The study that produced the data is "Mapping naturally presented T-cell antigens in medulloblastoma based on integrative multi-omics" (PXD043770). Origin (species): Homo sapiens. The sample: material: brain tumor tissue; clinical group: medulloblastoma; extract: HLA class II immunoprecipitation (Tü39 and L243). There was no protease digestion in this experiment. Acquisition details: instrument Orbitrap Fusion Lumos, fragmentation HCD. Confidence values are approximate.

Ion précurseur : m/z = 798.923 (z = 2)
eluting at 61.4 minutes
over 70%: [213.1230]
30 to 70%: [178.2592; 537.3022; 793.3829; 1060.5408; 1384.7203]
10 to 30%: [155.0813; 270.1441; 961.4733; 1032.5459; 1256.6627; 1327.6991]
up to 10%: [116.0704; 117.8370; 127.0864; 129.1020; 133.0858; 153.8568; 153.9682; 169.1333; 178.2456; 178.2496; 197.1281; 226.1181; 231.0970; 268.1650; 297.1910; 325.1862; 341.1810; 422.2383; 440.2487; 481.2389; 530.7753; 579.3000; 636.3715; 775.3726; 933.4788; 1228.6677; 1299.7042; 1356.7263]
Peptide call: SSIRSFDPAVPVAGPP (99%)
PTMs: none | Elemental formula: C72H113N19O22 | Theoretical neutral mass: 1595.8308 Da | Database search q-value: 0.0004 | Neutral mass: 1595.831 Da
Explained peaks: 116.07 -> y1 | 127.09 -> internal GP-CO | 155.08 -> internal GP | 169.13 -> internal VP-CO | 197.13 -> internal VP | 213.12 -> y2 | 226.12 -> internal AGP | 268.17 -> internal PAV | 270.14 -> y3 | 325.19 -> internal PVAG | 341.18 -> y4 | 422.24 -> internal PVAGP | 440.25 -> y5 | 481.24 -> b9++ | 530.78 -> b10++ | 537.30 -> y6 | 579.30 -> b11++ | 636.37 -> y7 | 775.37 -> b7-H2O | 793.38 -> b7 | 933.48 -> a9 | 961.47 -> b9 | 1032.55 -> a10 | 1060.54 -> b10 | 1228.67 -> a12 | 1256.66 -> b12 | 1299.70 -> a13 | 1327.70 -> b13 | 1356.73 -> a14 | 1384.72 -> b14